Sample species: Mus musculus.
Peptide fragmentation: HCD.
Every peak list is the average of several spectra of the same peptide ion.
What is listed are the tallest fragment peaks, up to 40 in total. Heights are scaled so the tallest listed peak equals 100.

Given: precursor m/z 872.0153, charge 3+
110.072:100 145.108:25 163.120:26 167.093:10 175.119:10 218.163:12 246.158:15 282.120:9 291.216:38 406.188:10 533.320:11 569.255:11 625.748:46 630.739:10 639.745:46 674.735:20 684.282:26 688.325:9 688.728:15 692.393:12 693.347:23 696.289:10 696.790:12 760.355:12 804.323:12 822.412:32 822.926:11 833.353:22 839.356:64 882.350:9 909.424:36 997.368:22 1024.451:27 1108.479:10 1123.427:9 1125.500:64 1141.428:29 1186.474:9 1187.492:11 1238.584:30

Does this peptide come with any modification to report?
Yes, as follows: an iTRAQ 4-plex tag on the N-terminus, carbamidomethylation on C2, phosphorylation on S5, carbamidomethylation on C16 and an iTRAQ 4-plex tag on K19.

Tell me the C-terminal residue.
Lysine, i.e. K.

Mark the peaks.
110.07 -> immonium H; 145.11 -> cleaved tag; 218.16 -> a1; 246.16 -> b1; 282.12 -> internal SGH; 291.22 -> y1; 406.19 -> b2; 533.32 -> y3; 569.26 -> b3; 639.75 -> b10-H3PO4^2+; 684.28 -> b4; 688.33 -> y10^2+; 688.73 -> b10^2+; 693.35 -> y4; 696.29 -> b11-H3PO4^2+; 696.79 -> b11-H3PO4^2+ isotope; 760.36 -> y12^2+; 804.32 -> b13-H3PO4^2+; 839.36 -> precursor-H3PO4^3+; 909.42 -> y6; 997.37 -> b7-H3PO4; 1024.45 -> y7; 1108.48 -> y8-NH3; 1125.50 -> y8; 1141.43 -> b9-H3PO4; 1238.58 -> y9

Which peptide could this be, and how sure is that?
  [iTRAQ4plex]-TC[Carbamidomethyl]YDS[Phospho]EDSGHLTDSEC[Carbamidomethyl]NQK[iTRAQ4plex] (fairly confident)

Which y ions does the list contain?
y1, y3, y4, y6, y7, y8, y9, y10 and y12.

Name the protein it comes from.
Ubiquitin carboxyl-terminal hydrolase 54 (Usp54, Q8BL06), residues 374 to 392.